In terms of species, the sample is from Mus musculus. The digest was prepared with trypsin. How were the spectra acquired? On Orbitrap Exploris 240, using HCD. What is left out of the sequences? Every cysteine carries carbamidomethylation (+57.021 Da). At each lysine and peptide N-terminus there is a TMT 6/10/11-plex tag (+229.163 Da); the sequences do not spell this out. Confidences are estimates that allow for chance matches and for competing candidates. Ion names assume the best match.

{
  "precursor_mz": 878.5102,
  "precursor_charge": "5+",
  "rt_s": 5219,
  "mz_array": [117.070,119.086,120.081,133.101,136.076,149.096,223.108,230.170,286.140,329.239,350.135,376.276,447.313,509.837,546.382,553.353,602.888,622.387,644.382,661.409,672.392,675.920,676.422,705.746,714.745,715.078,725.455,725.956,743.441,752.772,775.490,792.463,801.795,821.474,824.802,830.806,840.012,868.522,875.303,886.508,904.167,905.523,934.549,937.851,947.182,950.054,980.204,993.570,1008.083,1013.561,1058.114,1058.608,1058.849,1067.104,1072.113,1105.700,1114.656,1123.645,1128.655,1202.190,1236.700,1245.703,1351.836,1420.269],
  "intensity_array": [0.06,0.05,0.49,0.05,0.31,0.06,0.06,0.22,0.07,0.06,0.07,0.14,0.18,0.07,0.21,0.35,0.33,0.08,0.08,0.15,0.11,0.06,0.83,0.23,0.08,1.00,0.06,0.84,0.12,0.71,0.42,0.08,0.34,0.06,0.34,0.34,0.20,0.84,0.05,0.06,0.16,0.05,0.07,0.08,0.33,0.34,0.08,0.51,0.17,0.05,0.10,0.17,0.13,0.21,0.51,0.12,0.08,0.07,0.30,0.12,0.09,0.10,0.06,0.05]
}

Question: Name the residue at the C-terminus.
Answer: Lysine [K].

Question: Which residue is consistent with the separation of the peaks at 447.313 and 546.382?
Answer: The gap equals 99.069 and corresponds to valine (V), which has a residue mass of 99.068.

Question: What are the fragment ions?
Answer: imm(F) 120.081; imm(Y) 136.076; cleaved tag 230.170; internal GEV 286.140; b(1) 329.239; internal YGE 350.135; y(1) 376.276; y(2) 447.313; y(5)^2+ 509.837; y(3) 546.382; y(6)^2+ 553.353; y(7)^2+ 602.888; b(7)^2+ 622.387; b(4) 644.382; y(4) 661.409; b(13)^3+ 672.392; y(8)^2+ 676.422; b(14)^3+ 715.078; y(9)^2+ 725.956; b(15)^3+ 752.772; y(10)^2+ 775.490; b(16)^3+ 801.795; b(17)^3+ 830.806; y(11)^2+ 840.012; y(12)^2+ 868.522; b(6) 886.508; b(19)^3+ 904.167; b(12)^2+ 934.549; b(20)^3+ 947.182; y(13)^2+ 950.054; b(21)^3+ 980.204; y(14)^2+ 993.570; b(13)^2+ 1008.083; y(15)^2+ 1067.104; b(14)^2+ 1072.113; y(6) 1105.700; y(16)^2+ 1123.645; b(15)^2+ 1128.655; b(16)^2+ 1202.190; b(17)-H2O^2+ 1236.700; b(17)^2+ 1245.703; y(8) 1351.836; b(20)^2+ 1420.269

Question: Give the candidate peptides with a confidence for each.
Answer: VSVEIEKPREELFQLFSYGEVVFVSKDVAK (confident, 99%)

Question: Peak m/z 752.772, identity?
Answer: The ion observed at m/z 752.772 is b(15)^3+. It represents the first 15 residues (VSVEIEKPREELFQL), charge 3+.

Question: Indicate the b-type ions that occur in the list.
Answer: b1, b4, b6, b7, b12, b13, b14, b15, b16, b17, b19, b20 and b21.

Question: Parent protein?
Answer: Ketohexokinase (Khk, P97328), residues 168 to 197.